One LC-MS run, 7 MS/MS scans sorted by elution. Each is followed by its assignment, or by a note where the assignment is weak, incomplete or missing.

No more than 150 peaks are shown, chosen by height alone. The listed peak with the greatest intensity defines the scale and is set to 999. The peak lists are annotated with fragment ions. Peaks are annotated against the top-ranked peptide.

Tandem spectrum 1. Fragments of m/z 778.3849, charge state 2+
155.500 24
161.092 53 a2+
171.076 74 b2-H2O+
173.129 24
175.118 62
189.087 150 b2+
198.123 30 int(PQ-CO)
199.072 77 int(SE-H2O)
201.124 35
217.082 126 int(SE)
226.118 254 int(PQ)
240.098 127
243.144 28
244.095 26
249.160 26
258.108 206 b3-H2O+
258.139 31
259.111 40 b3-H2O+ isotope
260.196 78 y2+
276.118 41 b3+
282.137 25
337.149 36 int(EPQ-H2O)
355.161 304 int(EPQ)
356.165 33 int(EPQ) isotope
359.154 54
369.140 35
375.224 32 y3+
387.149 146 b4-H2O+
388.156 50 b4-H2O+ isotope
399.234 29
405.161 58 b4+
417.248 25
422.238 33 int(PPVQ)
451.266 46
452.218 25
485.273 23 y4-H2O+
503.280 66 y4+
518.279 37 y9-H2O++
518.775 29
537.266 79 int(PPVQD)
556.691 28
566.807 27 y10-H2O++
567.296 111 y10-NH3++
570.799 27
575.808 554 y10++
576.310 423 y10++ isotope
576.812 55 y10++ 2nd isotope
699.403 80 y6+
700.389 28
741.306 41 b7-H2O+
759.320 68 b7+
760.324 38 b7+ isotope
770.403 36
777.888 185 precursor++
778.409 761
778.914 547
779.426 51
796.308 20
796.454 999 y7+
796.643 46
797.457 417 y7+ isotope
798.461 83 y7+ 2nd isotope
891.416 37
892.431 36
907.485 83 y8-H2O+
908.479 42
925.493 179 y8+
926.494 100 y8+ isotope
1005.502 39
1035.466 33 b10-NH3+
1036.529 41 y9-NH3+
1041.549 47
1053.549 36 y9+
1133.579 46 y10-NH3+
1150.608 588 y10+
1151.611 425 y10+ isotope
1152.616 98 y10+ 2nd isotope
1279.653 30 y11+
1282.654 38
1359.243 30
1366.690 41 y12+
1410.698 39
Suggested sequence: STSEPQEPPVQDLK as its M+1 isotope
How sure: very high
Modified residues: none
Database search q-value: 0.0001
Order not shown by the fragments: S1-T2, P9-V10, L13-K14

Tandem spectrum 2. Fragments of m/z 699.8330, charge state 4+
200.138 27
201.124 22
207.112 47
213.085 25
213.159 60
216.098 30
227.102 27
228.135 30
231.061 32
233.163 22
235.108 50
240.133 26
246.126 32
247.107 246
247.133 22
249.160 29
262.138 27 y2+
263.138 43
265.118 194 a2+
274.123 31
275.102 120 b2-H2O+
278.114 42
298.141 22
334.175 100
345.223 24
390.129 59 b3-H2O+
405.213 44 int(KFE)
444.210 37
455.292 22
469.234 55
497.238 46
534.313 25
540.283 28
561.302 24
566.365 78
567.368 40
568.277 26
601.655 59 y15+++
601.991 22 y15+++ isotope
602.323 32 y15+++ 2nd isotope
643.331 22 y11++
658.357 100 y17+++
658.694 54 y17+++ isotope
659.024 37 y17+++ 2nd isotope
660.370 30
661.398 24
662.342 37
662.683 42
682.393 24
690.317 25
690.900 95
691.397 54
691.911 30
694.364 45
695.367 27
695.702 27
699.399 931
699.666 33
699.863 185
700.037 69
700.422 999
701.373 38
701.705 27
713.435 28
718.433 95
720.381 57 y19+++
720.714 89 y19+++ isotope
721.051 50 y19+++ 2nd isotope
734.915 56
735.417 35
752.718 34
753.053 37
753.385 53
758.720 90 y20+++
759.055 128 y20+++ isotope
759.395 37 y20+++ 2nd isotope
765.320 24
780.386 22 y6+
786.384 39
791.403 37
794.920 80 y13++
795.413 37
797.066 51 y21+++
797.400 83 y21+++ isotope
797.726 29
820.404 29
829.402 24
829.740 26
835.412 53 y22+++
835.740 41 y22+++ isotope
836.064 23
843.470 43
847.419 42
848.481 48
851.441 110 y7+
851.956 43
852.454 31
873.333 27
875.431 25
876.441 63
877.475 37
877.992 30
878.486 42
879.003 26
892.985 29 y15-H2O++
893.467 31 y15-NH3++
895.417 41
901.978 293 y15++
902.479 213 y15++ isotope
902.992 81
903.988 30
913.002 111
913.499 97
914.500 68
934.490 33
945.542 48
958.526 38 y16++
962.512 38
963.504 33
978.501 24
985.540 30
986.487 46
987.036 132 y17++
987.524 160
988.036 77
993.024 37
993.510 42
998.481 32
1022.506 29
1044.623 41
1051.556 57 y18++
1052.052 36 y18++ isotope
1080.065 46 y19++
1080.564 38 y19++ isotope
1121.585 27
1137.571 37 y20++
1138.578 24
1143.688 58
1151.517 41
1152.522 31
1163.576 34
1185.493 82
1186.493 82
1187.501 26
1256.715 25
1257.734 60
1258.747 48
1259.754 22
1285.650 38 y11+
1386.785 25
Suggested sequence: EYDDN[Deamidated]GEGITLFRPSHLANKFEDK
How sure: high
Close rivals: EYDDNGEGITLFRPSHLANKFEDK as its M+1 isotope [very low]
Modified residues: deamidation on N5
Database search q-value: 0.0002
Order not shown by the fragments: E1-Y2, T10-L11, F12-R13, P14-L17, N19-E22, D23-K24

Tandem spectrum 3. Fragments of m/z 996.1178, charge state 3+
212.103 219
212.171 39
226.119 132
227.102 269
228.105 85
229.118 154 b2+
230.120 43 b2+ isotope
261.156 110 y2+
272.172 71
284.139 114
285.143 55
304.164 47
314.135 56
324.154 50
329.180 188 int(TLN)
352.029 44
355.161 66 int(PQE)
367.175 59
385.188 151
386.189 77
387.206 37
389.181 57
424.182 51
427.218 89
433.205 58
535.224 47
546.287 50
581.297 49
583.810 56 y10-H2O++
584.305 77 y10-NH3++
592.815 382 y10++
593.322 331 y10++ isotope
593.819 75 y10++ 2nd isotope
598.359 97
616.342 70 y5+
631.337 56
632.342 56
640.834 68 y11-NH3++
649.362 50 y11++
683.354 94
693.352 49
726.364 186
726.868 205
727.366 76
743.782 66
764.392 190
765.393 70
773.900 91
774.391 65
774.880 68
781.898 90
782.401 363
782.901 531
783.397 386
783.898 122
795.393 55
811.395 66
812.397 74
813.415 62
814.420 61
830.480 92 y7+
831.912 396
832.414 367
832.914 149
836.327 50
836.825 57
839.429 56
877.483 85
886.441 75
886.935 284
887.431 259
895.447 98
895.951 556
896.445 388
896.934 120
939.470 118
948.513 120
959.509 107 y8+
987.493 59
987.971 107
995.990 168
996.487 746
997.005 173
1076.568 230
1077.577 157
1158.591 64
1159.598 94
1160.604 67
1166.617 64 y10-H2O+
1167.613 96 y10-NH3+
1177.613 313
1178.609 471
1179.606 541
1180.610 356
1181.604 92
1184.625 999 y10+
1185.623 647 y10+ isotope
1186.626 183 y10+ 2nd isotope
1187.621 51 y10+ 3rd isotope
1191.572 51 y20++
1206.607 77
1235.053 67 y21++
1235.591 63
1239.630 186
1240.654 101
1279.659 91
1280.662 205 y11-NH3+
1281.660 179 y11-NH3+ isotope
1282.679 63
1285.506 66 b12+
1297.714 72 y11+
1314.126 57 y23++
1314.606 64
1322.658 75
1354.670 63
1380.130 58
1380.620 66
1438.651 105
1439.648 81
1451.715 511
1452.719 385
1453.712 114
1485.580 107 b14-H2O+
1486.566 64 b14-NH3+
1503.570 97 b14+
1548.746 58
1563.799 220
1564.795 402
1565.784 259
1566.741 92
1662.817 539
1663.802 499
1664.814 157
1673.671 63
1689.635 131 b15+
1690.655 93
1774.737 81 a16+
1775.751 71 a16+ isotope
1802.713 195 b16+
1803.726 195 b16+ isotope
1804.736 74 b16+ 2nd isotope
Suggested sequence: VEMGTSSQNDVDMSWIPQETLNQINK, carrying a sodium ion in place of a proton (+21.982 Da) at an undetermined site
How sure: low

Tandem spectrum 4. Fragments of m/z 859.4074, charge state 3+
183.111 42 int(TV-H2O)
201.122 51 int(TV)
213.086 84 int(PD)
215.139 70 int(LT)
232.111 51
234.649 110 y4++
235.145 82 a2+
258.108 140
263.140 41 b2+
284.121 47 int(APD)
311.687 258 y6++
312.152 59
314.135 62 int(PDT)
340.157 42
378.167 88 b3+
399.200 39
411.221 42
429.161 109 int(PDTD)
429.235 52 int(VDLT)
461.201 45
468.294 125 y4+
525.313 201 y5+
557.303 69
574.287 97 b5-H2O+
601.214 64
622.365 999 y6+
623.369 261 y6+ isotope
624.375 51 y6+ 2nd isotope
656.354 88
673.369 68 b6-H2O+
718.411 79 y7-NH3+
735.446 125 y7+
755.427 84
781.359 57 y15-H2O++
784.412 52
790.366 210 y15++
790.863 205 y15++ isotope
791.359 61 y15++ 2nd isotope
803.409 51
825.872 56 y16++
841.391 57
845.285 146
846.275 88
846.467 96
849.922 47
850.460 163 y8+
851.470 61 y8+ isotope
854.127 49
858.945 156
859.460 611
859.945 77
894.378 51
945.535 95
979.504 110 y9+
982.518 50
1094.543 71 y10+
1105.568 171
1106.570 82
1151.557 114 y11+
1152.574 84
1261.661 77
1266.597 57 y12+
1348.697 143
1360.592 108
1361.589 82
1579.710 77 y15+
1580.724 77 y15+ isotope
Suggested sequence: YVDLTVSFAPDTDGDEDLPGPPVR as its M+1 isotope
How sure: very high
Modified residues: none
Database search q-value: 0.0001
Order not shown by the fragments: Y1-V2, L4-F8, P10-T12, P21-R24

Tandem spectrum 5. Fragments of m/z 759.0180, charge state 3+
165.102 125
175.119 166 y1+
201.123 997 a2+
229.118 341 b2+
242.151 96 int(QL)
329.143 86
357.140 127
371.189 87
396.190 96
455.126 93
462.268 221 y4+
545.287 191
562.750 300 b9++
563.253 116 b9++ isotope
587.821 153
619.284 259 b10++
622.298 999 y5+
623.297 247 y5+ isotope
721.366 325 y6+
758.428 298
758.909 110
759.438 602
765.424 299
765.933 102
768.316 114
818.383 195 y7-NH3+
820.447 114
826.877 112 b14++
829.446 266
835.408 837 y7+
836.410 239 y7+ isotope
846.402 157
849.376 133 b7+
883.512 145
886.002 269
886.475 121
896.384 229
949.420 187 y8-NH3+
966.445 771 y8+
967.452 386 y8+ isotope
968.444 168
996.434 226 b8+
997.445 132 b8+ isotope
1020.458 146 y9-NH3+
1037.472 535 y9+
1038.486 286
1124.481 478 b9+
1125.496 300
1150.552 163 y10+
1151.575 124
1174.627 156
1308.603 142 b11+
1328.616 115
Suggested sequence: DLDDDKFFQLAMNVC[Carbamidomethyl]SSLR as its M+1 isotope
How sure: very high
Modified residues: carbamidomethylation on C15
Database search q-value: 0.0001
Order not shown by the fragments: D1-L2, D3-F7, S16-L18

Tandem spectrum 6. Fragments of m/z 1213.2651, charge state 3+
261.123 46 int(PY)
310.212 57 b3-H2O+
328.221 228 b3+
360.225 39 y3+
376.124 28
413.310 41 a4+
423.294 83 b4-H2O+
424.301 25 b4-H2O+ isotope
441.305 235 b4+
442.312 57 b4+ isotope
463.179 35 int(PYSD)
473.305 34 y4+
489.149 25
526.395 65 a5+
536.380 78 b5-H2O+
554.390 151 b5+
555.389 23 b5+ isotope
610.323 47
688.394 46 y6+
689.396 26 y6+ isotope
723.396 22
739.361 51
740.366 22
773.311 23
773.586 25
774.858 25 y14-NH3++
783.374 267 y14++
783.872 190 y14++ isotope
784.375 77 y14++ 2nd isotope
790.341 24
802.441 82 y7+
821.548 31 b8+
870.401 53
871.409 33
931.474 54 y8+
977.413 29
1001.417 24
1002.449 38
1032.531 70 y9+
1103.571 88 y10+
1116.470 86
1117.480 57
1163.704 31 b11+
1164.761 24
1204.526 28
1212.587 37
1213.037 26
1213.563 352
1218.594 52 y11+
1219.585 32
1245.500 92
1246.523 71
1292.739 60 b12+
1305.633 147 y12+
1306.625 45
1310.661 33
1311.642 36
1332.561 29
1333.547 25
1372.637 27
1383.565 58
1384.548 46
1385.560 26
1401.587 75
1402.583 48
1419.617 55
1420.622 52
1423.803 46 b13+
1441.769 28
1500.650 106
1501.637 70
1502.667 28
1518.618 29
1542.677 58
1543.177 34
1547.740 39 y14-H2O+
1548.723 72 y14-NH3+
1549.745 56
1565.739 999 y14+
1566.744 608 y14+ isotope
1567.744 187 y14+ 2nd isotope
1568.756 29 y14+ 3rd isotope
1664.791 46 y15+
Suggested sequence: TLLLLPGLENVEMMDESSVPYSDATENSQLNVK as its M+1 isotope
How sure: very high
Modified residues: none
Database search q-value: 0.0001
Order not shown by the fragments: T1-L3, P6-L8, E9-V11, M14-S18, P20-Y21, S28-Q29, N31-K33

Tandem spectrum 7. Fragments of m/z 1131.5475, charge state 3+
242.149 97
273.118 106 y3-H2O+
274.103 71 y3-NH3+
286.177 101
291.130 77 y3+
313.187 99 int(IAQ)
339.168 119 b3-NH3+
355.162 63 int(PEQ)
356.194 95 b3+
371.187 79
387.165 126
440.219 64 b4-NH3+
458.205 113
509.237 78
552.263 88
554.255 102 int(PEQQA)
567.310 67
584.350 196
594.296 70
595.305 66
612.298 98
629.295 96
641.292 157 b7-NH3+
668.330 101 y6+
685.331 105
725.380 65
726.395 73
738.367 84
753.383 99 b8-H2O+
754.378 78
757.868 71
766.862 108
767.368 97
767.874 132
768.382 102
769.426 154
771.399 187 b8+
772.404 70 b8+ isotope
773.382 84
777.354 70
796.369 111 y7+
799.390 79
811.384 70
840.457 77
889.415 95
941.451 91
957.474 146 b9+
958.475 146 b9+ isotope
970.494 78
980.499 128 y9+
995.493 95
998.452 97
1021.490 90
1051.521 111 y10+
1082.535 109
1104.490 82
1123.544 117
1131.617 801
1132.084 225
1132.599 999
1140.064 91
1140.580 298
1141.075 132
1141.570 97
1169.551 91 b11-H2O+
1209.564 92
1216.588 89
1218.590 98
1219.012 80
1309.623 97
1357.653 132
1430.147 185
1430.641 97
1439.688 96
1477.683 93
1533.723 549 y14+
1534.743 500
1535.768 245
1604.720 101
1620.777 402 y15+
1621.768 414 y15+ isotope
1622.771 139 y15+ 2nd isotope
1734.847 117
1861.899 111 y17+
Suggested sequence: QVQTSGGLWTEC[Carbamidomethyl]IAQLSPEQQAAIQELLNSA, carrying a sodium ion in place of a proton (+21.982 Da) at an undetermined site
How sure: low

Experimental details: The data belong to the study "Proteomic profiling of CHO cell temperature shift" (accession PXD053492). The sample was obtained from Cricetulus griseus. Sample details: strain: CHO-K1 (monoclonal antibody producing); material: cells; medium: SFM-II; treatment: 37 °C (no shift). Proteolysis: trypsin. Acquired on Orbitrap Eclipse with HCD.